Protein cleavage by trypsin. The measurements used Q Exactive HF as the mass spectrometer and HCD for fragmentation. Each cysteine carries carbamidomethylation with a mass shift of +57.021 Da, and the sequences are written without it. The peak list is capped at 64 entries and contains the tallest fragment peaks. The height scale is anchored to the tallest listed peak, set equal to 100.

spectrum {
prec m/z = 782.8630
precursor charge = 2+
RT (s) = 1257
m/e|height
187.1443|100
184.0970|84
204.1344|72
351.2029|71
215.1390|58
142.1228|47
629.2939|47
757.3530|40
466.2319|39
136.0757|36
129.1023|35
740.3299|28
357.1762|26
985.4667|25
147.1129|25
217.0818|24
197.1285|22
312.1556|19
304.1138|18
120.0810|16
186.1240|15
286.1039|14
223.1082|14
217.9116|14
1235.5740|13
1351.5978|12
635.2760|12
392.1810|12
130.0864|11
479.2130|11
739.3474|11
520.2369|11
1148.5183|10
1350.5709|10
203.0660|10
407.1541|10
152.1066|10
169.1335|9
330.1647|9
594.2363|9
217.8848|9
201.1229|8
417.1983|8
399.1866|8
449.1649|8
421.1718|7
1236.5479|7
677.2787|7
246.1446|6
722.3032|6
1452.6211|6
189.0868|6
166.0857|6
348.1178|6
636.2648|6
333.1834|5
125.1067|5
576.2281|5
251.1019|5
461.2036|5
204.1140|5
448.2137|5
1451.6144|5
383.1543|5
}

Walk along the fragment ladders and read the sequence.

In neutral form, the 2+ precursor at m/z 782.8630 has a mass of 1563.711 Da.

y ladder as read from the C-terminus, with water plus a proton (19.018) as the base:
y1 147.1129: +128.0951 = K
y2 204.1344: +57.0215 = G
y3 351.2029: +147.0685 = F
y4 466.2319: +115.0290 = D
y5 629.2939: +163.0620 = Y
y6 757.3530: +128.0591 = Q
y(n) 985.4667: +228.1137 = a gap, perhaps D + L/I, or E + V
y(n) 1148.5183: +163.0516 = Y
y(n) 1350.5709: +202.0526 = a gap, perhaps D + S
y(n) 1451.6144: +101.0435 = T
Subtracting the last y ion from MH+: 113.10 = L/I

b ions, from the N-terminus, starting at a proton (1.007):
b2 215.1390: +214.1317 = a gap, perhaps L/I + T
b3 330.1647: +115.0257 = D
b4 417.1983: +87.0336 = S

That gives LTDSY[228.1137]QYDFGK; these steps do not settle the rest. Any L could be I.

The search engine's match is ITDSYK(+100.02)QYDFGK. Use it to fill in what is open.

K(+100.02) weighs 228.111, for the gap of 228.1137.
Calculated mass 1563.709 Da; observed 1563.711 Da.

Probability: 99%
Marked peaks:
ion	m/z
y1	147.1129
y2	204.1344
y3	351.2029
y4	466.2319
y5	629.2939
y6	757.3530
y7	985.4667
y8	1148.5183
y9	1235.5740
y10	1350.5709
y11	1451.6144
b2	215.1390
b3	330.1647
b4	417.1983
y1-H2O	129.1023
y1-NH3	130.0864
y2-H2O	186.1240
y4-H2O	448.2137
y6-H2O	739.3474
y6-NH3	740.3299
b2-H2O	197.1285
b3-H2O	312.1556
b4-H2O	399.1866
a2	187.1443
TD-CO internal	189.0868
DS internal	203.0660
TD internal	217.0818
SY-CO internal	223.1082
SY internal	251.1019
TDS-H2O internal	286.1039
TDS internal	304.1138
K(+100.02)Q internal	357.1762
YK(+100.02) internal	392.1810
QYD internal	407.1541
SYK(+100.02)-H2O internal	461.2036
SYK(+100.02) internal	479.2130
YK(+100.02)Q internal	520.2369
DSYK(+100.02) internal	594.2363
immonium F	120.0810
immonium Y	136.0757
y11+i	1452.6211